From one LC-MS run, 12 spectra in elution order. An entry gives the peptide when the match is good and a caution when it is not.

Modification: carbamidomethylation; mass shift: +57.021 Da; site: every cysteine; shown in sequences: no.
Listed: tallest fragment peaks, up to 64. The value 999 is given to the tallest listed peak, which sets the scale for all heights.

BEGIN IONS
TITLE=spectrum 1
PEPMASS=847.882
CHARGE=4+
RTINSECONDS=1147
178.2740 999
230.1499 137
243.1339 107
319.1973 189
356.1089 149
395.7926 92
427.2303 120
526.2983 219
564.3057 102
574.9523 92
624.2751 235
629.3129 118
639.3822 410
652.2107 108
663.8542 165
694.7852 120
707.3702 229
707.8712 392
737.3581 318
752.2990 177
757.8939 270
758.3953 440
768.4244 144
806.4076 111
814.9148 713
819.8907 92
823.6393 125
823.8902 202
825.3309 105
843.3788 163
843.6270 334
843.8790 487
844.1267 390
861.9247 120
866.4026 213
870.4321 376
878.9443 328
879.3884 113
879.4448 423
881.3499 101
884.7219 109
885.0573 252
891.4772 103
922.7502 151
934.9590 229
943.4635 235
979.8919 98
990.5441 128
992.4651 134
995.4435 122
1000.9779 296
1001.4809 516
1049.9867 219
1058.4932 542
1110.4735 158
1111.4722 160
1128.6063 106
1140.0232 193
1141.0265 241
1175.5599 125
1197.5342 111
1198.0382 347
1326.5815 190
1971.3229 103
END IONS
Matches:
1. TKS(+79.97)QVIEEDYDDEQNTSAQHVESDKITAK [near certain]
Theoretical neutral mass: 3387.4991 Da; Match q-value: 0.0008; Protein match: Cohesin subunit SCC3 (IRR1, P40541); Observed mass: 3387.499 Da
Matched peaks:
230.1499  b2
243.1339  int(IE)
319.1973  y3
427.2303  b4-H3PO4
526.2983  b5-H3PO4
564.3057  y10^2
624.2751  b5
629.3129  y17^3
639.3822  b6-H3PO4
663.8542  y12^2
694.7852  b11^2
707.3702  y13^2
707.8712  y13^2 iso1
737.3581  b6
752.2990  b12^2
757.8939  y14^2
758.3953  y14^2 iso1
768.4244  b7-H3PO4
806.4076  y15-NH3^2
814.9148  y15^2
843.3788  p-H2O^4
843.6270  p-NH3^4
843.8790  p-NH3^4 iso1
844.1267  p-NH3^4 iso2
866.4026  b7
870.4321  y16-NH3^2
878.9443  y16^2
879.4448  y16^2 iso1
884.7219  y23^3
885.0573  y23^3 iso1
891.4772  y8
934.9590  y17-NH3^2
943.4635  y17^2
990.5441  y9
992.4651  y18-NH3^2
995.4435  b8
1000.9779  y18^2
1001.4809  y18^2 iso1
1049.9867  y19-NH3^2
1058.4932  y19^2
1110.4735  b9
1111.4722  b9 iso1
1140.0232  y20^2
1175.5599  b10-H3PO4
1197.5342  y21^2
1326.5815  y23^2

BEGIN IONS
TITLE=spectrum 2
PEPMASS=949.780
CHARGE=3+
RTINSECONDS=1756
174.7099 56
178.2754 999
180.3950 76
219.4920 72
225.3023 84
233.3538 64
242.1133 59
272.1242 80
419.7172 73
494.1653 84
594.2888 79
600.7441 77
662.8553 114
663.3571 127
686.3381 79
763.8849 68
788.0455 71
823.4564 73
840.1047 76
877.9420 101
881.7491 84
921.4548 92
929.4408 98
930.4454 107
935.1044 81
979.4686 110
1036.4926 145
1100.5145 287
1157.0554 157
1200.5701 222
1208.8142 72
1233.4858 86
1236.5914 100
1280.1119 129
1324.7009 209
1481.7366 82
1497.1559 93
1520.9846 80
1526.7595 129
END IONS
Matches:
1. STTSASLENDSEVSDPVVVETMKHER [very likely]
Theoretical neutral mass: 2846.3240 Da; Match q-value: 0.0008; Protein match: Cell division control protein 73 (CDC73, Q06697); Observed mass: 2846.318 Da
Matched peaks:
272.1242  b3-H2O
662.8553  y11^2
663.3571  y11^2 iso1
763.8849  y13^2
877.9420  y15^2
921.4548  y16^2
930.4454  y7
1100.5145  y19^2
1157.0554  y20^2
1200.5701  y21^2
1324.7009  y11
1526.7595  y13

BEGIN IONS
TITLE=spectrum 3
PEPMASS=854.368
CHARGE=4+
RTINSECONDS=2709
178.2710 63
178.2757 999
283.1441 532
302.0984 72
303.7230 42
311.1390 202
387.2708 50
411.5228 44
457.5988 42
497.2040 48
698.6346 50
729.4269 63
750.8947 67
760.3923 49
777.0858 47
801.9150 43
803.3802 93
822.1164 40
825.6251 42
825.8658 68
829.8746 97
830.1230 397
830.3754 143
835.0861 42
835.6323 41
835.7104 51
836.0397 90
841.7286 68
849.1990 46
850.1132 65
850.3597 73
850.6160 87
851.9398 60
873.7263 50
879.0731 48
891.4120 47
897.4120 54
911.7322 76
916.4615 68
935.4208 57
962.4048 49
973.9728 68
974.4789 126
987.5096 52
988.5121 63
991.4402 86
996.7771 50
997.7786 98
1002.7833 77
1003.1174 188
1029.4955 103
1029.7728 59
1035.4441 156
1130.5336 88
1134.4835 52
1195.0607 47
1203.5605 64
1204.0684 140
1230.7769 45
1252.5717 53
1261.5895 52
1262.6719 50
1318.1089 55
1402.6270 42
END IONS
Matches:
1. FYGEDANNFS(+79.97)DQDETTHTFKEENVELVR [very likely]
Theoretical neutral mass: 3413.4361 Da; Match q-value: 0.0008; Protein match: RNA polymerase-associated protein LEO1 (LEO1, P38439); Observed mass: 3413.443 Da
Matched peaks:
283.1441  a2
302.0984  int(GED)
311.1390  b2
387.2708  y3
497.2040  b4
729.4269  y6
750.8947  y12^2
829.8746  p-H3PO4^4
850.1132  p-NH3^4
850.3597  p-NH3^4 iso1
850.6160  p-NH3^4 iso2
851.9398  y14^2
916.4615  y15^2
973.9728  y16^2
974.4789  y16^2 iso1
987.5096  y8
988.5121  y8 iso1
1029.4955  y17-NH3^2
1035.4441  y26^3
1203.5605  y20-H3PO4^2
1204.0684  y20-H3PO4^2 iso1
1262.6719  y10

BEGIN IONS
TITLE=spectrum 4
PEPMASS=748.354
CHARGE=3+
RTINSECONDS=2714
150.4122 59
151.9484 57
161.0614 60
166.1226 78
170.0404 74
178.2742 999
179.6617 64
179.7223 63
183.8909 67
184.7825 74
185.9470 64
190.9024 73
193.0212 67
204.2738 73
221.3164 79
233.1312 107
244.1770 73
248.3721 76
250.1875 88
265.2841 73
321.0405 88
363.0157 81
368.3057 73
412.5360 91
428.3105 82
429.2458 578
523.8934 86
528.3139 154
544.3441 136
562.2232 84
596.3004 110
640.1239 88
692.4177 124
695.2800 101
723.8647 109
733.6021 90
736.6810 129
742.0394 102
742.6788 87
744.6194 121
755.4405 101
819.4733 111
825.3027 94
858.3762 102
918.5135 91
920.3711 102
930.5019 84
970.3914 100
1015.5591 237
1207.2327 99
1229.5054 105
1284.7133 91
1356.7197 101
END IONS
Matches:
1. M(+15.99)LETAGFSM(+15.99)NNPYNIVPQGK [very likely]
Theoretical neutral mass: 2242.0398 Da; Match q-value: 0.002; Protein match: Structural maintenance of chromosomes protein 3 (SMC3, P47037); Observed mass: 2242.040 Da
Matched peaks:
233.1312  a2
429.2458  y4
528.3139  y5
742.6788  p-NH3^3
755.4405  y7
918.5135  y8
1015.5591  y9

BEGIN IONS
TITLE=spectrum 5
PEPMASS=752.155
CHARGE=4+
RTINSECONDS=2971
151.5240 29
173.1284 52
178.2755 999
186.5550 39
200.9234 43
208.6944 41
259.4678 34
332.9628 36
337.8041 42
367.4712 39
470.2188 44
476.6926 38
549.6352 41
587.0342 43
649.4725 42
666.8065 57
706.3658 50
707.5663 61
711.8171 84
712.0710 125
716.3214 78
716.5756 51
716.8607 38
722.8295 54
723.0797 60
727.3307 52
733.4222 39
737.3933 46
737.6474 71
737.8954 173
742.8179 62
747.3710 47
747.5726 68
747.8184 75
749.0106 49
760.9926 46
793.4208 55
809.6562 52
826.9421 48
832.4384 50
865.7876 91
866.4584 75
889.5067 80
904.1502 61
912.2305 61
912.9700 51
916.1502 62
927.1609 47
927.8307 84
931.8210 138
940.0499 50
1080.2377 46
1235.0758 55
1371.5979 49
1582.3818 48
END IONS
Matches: unassigned
Observed mass: 3004.591 Da

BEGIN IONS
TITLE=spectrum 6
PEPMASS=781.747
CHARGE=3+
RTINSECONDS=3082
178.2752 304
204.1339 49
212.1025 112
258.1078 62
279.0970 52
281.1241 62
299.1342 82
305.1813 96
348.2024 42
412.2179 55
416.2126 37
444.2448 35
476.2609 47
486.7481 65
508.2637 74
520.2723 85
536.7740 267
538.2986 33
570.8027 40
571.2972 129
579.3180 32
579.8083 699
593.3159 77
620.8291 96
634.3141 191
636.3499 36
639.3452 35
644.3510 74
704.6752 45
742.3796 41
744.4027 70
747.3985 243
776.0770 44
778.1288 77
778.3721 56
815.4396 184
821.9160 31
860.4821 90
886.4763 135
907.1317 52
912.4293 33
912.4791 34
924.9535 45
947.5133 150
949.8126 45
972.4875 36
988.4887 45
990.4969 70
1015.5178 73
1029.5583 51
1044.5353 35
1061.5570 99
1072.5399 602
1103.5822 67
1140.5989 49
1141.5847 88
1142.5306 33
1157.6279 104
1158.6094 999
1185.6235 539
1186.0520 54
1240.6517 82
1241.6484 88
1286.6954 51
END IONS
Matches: not identified
Observed mass: 2342.219 Da

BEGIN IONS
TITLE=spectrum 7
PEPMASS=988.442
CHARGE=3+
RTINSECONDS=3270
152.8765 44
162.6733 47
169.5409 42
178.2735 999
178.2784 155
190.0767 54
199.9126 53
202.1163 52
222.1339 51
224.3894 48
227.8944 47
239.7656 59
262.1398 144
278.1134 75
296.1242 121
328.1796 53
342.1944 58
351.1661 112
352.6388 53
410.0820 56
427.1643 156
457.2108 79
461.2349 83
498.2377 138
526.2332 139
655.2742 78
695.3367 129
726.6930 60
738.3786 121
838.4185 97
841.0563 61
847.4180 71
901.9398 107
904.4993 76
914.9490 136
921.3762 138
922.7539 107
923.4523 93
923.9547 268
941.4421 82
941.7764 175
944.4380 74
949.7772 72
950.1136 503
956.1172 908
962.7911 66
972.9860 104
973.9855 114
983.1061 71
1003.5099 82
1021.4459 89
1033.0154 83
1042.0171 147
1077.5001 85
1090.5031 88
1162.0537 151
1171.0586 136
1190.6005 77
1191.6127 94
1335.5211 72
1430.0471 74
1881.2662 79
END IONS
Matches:
1. (-17.03)-QSPMVEEHVTS(+79.97)AEERPIVADSFAQDK [toss-up]
2. (-17.03)-QSPMVEEHVT(+79.97)SAEERPIVADSFAQDK [toss-up]
Protein match: Chromosome segregation in meiosis protein 3 (CSM3, Q04659); Observed mass: 2962.304 Da
Matched peaks under the best match:
262.1398  y2
278.1134  b3-H2O
296.1242  b3
427.1643  b4
457.2108  int(PMVE)
461.2349  y4
498.2377  a5
526.2332  b5
655.2742  b6
695.3367  y6
738.3786  y13^2
838.4185  y15^2
921.3762  b8
923.4523  y17-H3PO4^2
972.9860  y18-H3PO4^2
1090.5031  y19^2
1190.6005  y11
1191.6127  y11 iso1

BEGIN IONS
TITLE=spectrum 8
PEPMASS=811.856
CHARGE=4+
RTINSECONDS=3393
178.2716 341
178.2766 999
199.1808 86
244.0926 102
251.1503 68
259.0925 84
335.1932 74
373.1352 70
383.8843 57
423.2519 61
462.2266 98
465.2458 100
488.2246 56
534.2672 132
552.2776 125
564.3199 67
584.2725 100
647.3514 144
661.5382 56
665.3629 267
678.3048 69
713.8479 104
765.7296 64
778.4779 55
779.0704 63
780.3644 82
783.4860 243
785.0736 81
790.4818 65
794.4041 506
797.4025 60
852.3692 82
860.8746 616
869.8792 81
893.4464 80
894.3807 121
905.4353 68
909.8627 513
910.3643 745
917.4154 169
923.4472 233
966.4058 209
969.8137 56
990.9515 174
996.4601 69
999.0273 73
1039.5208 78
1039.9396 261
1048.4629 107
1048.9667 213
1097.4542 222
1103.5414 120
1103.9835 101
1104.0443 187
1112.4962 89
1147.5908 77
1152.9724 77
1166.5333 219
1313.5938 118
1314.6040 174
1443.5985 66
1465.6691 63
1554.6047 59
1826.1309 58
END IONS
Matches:
1. HLDVSLEEQDFIPRPYES(+79.97)DSENNDTSK [near certain]
Theoretical neutral mass: 3243.3881 Da; Protein match: ATP-dependent DNA helicase CHL1 (CHL1, P22516); Observed mass: 3243.395 Da
Matched peaks:
244.0926  int(QD)
251.1503  b2
259.0925  int(EE)
335.1932  y3
373.1352  int(EQD)
462.2266  b8^2
465.2458  b4
534.2672  b5-H2O
552.2776  b5
647.3514  b6-H2O
665.3629  b6
678.3048  y6
713.8479  b12^2
794.4041  b7
860.8746  y15-H3PO4^2
894.3807  y8
905.4353  b8-H2O
909.8627  y15^2
910.3643  y15^2 iso1
917.4154  y16-H3PO4^2
923.4472  b8
966.4058  y16^2
990.9515  y17-H3PO4^2
1039.9396  y17^2
1048.4629  y18-H3PO4^2
1048.9667  y18-H3PO4^2 iso1
1097.4542  y18^2
1112.4962  y19-H3PO4^2
1152.9724  y19-NH3^2
1166.5333  b10
1313.5938  b11
1314.6040  b11 iso1

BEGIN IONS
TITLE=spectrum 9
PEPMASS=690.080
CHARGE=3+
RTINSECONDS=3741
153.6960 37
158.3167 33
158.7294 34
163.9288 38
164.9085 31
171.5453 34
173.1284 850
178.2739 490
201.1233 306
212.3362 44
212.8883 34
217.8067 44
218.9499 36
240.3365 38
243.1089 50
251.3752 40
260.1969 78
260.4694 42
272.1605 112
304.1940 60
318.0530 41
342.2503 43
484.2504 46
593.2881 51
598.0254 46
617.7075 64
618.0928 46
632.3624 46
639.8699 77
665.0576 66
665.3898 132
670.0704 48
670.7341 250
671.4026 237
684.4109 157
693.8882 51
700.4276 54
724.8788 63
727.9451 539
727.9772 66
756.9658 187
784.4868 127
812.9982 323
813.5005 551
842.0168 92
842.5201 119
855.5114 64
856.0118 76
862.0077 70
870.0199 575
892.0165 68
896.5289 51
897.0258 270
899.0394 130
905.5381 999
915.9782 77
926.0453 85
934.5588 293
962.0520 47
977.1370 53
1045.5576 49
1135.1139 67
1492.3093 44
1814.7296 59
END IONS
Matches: no confident match
Observed mass: 2067.218 Da

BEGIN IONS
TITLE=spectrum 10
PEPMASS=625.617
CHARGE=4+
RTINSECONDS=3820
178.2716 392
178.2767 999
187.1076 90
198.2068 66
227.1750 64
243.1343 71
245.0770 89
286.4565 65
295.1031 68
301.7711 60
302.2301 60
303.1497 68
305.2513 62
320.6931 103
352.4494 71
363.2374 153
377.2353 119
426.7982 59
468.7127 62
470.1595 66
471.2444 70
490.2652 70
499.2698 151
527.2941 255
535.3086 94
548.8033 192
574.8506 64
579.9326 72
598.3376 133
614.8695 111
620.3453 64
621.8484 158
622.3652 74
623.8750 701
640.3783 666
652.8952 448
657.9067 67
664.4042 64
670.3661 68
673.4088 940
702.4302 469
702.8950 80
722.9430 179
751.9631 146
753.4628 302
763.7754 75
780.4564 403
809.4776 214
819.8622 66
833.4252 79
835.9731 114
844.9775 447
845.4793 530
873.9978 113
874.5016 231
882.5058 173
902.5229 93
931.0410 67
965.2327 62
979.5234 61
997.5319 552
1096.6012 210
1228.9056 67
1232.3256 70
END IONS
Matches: no reliable match
Observed mass: 2498.439 Da

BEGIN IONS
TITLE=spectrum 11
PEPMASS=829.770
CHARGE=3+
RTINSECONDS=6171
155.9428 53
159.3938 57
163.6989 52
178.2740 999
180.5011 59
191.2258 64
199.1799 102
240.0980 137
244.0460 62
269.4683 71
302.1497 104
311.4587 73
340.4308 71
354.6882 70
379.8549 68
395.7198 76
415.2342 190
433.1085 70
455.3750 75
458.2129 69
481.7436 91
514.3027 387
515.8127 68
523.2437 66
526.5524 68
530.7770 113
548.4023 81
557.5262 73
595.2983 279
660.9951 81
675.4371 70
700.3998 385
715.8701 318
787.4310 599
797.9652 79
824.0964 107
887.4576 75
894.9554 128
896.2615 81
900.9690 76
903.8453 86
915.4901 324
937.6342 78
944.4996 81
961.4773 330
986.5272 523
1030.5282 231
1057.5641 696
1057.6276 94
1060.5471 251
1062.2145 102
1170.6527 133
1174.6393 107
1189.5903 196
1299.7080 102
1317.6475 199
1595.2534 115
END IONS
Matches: none found
Observed mass: 2486.288 Da

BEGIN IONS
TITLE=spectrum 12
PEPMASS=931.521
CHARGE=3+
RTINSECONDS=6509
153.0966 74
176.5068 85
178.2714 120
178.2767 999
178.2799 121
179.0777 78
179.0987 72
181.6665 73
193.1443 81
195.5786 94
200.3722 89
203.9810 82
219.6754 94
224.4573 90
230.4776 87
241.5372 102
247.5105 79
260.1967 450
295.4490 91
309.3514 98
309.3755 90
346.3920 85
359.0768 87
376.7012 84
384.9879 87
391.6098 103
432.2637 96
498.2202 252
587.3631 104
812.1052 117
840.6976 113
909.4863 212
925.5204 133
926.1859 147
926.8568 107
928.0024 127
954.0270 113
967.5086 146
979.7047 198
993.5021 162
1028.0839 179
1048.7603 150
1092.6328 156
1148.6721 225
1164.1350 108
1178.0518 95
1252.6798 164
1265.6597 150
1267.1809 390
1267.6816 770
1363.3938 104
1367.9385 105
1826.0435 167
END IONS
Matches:
1. (-17.03)-QVSEALKEVTFILVSSLLRSAYDLK [toss-up]
Observed mass: 2791.541 Da
Matched peaks:
260.1967  y2
498.2202  b5
925.5204  p-H2O^3
967.5086  b9
1252.6798  y11
1267.1809  b23^2
1267.6816  b23^2 iso1
1826.0435  y16

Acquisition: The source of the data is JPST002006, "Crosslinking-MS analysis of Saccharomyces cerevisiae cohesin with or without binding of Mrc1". The sample under study is from Saccharomyces cerevisiae. Purified proteins crosslinked with sulfo-SDA (UV 365 nm), acetone precipitated, reduced, alkylated, digested with LysC and trypsin, desalted on C18 StageTips, and fractionated by peptide size exclusion chromatography to enrich crosslinks; Orbitrap Fusion Lumos. The sample: material: purified proteins (cohesin, Tof1-Csm3, Chl1); treatment: with Mrc1; extract: size exclusion chromatography crosslink enrichment; fraction: SEC fraction 7. Proteins were proteolysed with trypsin. Instrument: Orbitrap Fusion Lumos.